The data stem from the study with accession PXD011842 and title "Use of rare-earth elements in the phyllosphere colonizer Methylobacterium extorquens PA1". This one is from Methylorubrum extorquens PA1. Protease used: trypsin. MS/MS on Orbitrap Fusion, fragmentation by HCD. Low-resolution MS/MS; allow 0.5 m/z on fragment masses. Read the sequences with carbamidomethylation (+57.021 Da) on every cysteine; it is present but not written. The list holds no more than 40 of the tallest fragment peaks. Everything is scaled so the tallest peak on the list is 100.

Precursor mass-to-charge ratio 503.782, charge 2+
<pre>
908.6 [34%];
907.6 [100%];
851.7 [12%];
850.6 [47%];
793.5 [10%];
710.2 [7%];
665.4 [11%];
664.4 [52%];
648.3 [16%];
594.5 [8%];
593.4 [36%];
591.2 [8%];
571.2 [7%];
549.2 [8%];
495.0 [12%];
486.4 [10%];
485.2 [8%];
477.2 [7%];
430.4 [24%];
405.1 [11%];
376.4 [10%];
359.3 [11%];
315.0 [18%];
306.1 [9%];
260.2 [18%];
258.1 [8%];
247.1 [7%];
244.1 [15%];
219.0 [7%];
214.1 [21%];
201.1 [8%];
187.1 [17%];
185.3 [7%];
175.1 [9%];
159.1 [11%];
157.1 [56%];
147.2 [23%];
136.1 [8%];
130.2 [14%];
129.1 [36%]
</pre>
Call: VGGEAYAVIK
Match confidence: 0.99
Bonds covered: 9 of 9; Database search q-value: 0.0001; Protein: Molybdenum-pterin binding protein (BK022_02845, A0A1S1PBG1); Protein positions: 51-60; Precursor neutral mass: 1005.549 Da; Stretches of unproven order: none
Marked peaks:
<pre>
908.6 [34%] "y(9) isotope";
907.6 [100%] "y(9)";
851.7 [12%] "y(8) isotope";
850.6 [47%] "y(8)";
793.5 [10%] "y(7)";
710.2 [7%] "?";
665.4 [11%] "y(6) isotope";
664.4 [52%] "y(6)";
648.3 [16%] "b(7)";
594.5 [8%] "y(5) isotope";
593.4 [36%] "y(5)";
591.2 [8%] "?";
571.2 [7%] "?";
549.2 [8%] "?";
495.0 [12%] "precursor-H2O++";
486.4 [10%] "?";
485.2 [8%] "?";
477.2 [7%] "?";
430.4 [24%] "y(4)";
405.1 [11%] "?";
376.4 [10%] "?";
359.3 [11%] "y(3)";
315.0 [18%] "?";
306.1 [9%] "?";
260.2 [18%] "y(2)";
258.1 [8%] "?";
247.1 [7%] "?";
244.1 [15%] "?";
219.0 [7%] "?";
214.1 [21%] "b(3)";
201.1 [8%] "?";
187.1 [17%] "?";
185.3 [7%] "?";
175.1 [9%] "?";
159.1 [11%] "?";
157.1 [56%] "b(2)";
147.2 [23%] "y(1)";
136.1 [8%] "imm(Y)";
130.2 [14%] "?";
129.1 [36%] "a(2)"
</pre>